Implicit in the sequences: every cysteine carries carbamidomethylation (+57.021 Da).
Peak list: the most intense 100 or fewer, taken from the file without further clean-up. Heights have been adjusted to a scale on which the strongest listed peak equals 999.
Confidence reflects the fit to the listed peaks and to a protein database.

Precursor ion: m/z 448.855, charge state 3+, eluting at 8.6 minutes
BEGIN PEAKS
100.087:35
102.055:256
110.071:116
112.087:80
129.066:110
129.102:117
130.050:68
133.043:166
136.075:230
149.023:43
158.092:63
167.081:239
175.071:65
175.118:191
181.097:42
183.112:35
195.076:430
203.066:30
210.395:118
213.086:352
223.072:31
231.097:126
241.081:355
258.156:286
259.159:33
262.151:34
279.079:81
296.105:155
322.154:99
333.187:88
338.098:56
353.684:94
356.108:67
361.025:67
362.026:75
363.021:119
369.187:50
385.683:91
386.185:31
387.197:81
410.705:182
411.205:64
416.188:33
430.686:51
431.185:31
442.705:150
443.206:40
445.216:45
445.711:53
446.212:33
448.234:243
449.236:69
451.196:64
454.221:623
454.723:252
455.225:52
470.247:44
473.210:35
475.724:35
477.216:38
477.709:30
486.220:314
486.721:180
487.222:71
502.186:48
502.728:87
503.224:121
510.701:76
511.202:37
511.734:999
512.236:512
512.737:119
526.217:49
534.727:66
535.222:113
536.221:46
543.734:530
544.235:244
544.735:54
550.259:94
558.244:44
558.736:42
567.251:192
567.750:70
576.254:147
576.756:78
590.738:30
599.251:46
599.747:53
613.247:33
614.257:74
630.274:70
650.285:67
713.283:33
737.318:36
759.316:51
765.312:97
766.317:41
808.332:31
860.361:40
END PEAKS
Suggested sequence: EEDSNRYEM(ox)R (99%)
Elemental formula: C52H81N17O23S; Intensity explained: 59%; Backbone bonds with an ion: 8 of 9; Protein: Uncharacterized protein LOC116286621 (LOC116286621, A0A6P8GZW3); Measured neutral mass: 1343.543 Da
Marked peaks: [(102.055, "a(1)"), (112.087, "immonium R-NH3"), (136.075, "immonium Y"), (158.092, "y(1)-NH3"), (175.118, "y(1)"), (231.097, "a(2)"), (241.081, "b(2)-H2O"), (258.156, "y(2)-CH4SO"), (259.159, "y(2)-CH4SO M+1"), (322.154, "y(2)"), (353.684, "y(5)-CH4SO 2+"), (356.108, "b(3)-H2O"), (385.683, "y(5) 2+"), (386.185, "y(5) 2+ M+1"), (387.197, "y(3)-CH4SO"), (410.705, "y(6)-CH4SO 2+"), (411.205, "y(6)-CH4SO 2+ M+1"), (442.705, "y(6) 2+"), (443.206, "y(6) 2+ M+1"), (451.196, "y(3)"), (454.221, "y(7)-CH4SO 2+"), (454.723, "y(7)-CH4SO 2+ M+1"), (455.225, "y(7)-CH4SO 2+ M+2"), (473.210, "int DSNR"), (477.216, "y(7)-H2O 2+"), (477.709, "y(7)-NH3 2+"), (486.220, "y(7) 2+"), (486.721, "y(7) 2+ M+1"), (487.222, "y(7) 2+ M+2"), (511.734, "y(8)-CH4SO 2+"), (512.236, "y(8)-CH4SO 2+ M+1"), (512.737, "y(8)-CH4SO 2+ M+2"), (534.727, "y(8)-H2O 2+"), (535.222, "y(8)-NH3 2+"), (543.734, "y(8) 2+"), (544.235, "y(8) 2+ M+1"), (544.735, "y(8) 2+ M+2"), (550.259, "y(4)-CH4SO"), (599.251, "y(9)-H2O 2+"), (599.747, "y(9)-NH3 2+"), (614.257, "y(4)"), (713.283, "b(6)-H2O")]

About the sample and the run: The material is from Actinia fragacea. Sample conditions: material: nematocysts; extract: SDT buffer protein extract, trypsin digest. Digested with trypsin. Instrument: Q Exactive HF.